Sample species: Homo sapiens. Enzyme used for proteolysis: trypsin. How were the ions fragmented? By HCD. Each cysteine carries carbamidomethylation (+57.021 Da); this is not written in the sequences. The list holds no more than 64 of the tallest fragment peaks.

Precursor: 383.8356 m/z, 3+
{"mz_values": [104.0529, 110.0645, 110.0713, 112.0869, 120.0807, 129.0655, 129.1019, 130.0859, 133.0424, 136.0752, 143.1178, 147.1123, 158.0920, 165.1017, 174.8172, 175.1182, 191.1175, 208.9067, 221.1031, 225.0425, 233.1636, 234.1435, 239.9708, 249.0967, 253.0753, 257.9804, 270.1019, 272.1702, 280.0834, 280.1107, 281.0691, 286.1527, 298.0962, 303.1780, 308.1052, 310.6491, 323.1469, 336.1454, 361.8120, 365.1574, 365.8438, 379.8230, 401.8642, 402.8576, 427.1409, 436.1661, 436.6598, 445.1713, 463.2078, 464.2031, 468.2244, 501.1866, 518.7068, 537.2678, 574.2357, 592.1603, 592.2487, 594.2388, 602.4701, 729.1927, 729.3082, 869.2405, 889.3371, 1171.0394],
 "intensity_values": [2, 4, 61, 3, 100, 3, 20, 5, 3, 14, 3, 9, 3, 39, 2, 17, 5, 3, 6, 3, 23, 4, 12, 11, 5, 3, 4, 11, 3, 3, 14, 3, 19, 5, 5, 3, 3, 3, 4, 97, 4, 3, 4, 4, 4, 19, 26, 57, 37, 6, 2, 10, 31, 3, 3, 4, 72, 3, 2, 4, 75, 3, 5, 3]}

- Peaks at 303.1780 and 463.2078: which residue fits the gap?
  The distance between the peaks is 160.0298, which fits the residue mass of cysteine (C) with carbamidomethylation, 160.0306.

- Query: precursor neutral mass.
  1148.485 Da, calculated as (m/z − 1.00728) × 3.

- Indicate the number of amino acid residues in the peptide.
  8 residues long.

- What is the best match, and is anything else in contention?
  {"LFCHECQR": 0.99}

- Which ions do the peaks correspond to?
  immonium F (120.0807); y5^2 (365.1574); y5 (729.3082); y4 (592.2487); immonium H (110.0713); y6^2 (445.1713); y3 (463.2078); y7^2 (518.7068); y6-17^2 (436.6598); a2 (233.1636); int(CH) (298.0962); y6-18^2 (436.1661); y1 (175.1182); y2 (303.1780); y6 (889.3371); int(FC) (308.1052); int(CHE) (427.1409); int(CH-28) (270.1019); y4-18 (574.2357); immonium R-17 (112.0869); int(FC-28) (280.1107); y2-17 (286.1527); immonium C(cam) (133.0424); y1-17 (158.0920)

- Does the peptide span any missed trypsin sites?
  Count: 0.

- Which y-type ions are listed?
  y1, y2, y3, y4, y5, y6 and y7.